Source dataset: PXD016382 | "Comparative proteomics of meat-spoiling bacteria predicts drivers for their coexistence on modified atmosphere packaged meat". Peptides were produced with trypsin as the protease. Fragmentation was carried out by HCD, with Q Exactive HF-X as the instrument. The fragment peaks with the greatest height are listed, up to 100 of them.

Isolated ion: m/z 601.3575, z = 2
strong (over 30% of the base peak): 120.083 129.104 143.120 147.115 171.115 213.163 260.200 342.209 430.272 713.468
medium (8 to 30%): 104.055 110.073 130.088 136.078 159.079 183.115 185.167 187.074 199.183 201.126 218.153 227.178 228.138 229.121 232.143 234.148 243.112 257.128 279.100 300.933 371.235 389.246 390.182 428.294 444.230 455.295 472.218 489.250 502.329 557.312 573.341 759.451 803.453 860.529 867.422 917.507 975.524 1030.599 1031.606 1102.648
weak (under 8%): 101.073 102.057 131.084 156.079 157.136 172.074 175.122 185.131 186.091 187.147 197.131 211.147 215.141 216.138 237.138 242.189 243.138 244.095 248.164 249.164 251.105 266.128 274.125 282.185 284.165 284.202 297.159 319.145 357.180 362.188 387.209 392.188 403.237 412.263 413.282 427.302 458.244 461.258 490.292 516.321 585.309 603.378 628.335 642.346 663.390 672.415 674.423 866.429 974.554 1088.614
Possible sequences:
1. VAGNFIGIPVSK - very strong
Elemental formula: C56H92N14O15 | Monoisotopic mass: 1200.6867 Da | Matched intensity: 40% | Backbone bonds with an ion: 8 of 11 | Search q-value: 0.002 | Protein match: YfhO family protein (RAK27_02360, A0AAW9JZC3) | Location: 806-817 | Organism: Carnobacterium maltaromaticum | Neutral mass: 1200.700 Da | Residues the ladder does not order: I6-I8, P9-V10
Annotation: 147.115 y1, 234.148 y2, 430.272 y4, 713.468 y7, 860.529 y8, 1031.606 y10, 1102.648 y11, 171.115 b2, 228.138 b3, 489.250 b5, 129.104 y1-H2O, 130.088 y1-NH3, 216.138 y2-H2O, 412.263 y4-H2O, 472.218 b5-NH3, 585.309 b6-NH3, 143.120 a2, 461.258 a5, 243.112 int. AGN, 284.165 int. PVS, 284.202 int. IGI, 319.145 int. GNF, 390.182 int. AGNF, 120.083 imm. F